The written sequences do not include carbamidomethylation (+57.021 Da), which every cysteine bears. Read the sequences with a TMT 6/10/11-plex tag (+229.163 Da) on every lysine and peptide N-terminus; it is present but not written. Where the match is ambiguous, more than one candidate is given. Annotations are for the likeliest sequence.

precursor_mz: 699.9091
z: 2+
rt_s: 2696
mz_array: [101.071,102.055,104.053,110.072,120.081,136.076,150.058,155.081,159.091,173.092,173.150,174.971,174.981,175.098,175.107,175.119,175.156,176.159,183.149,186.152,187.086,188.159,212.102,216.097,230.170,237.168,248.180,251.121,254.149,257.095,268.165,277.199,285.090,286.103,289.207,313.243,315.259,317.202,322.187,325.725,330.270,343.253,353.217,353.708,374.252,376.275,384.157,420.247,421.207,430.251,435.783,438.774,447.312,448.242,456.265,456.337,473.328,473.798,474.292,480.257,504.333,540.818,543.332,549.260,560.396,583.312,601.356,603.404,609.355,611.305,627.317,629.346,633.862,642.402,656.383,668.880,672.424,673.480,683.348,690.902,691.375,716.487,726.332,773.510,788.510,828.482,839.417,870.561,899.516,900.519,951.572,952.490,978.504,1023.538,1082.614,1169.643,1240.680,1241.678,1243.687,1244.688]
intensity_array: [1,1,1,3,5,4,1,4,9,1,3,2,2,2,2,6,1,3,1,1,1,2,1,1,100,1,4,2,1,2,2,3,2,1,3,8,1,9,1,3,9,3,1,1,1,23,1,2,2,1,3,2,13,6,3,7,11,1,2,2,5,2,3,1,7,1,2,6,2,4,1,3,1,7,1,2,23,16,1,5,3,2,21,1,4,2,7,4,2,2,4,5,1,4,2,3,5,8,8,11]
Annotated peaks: y1 +K at 376.275, y2 +A at 447.312, y3 +L at 560.396, y4 +L at 673.480, y5 +D at 788.510, y6 +Y at 951.572, y7 +M at 1082.614, b1 +S at 317.202, b2 +M at 448.242, b3 +Y at 611.305, b4 +D at 726.332, b5 +L at 839.417, b7 +LA at 1023.538, a1 at 289.207, a2 at 420.247, a3 at 583.312, parent-H2O^2 at 690.902, Imm-M at 104.053, Imm-Y at 136.076, intact tag at 230.170
Top candidate: SMYDLLAK (99%)
Molecular formula: C58[13C]8H109N11[15N]2O17S
Theoretical neutral mass: 1397.7994 Da
Precursor error: +3.0 ppm
Bond coverage: 7 of 7
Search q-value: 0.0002
From protein: CRISPR-associated endonuclease Cas1 (cas1e, A0ABX6NCQ3)
Organism: Oceanidesulfovibrio marinus
Neutral mass: 1397.804 Da

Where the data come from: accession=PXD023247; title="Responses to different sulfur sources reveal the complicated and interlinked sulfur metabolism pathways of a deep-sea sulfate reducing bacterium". The sample under study is from Oceanidesulfovibrio marinus. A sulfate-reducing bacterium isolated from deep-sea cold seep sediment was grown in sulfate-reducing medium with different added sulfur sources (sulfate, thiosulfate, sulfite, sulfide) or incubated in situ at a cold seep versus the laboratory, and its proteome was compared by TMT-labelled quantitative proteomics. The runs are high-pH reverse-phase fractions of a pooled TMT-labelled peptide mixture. Recorded for this sample: run type: fraction series; strain: CS1; material: cells. The peptides come from proteins digested with trypsin. Instrument: Q Exactive Plus (fragmentation by HCD).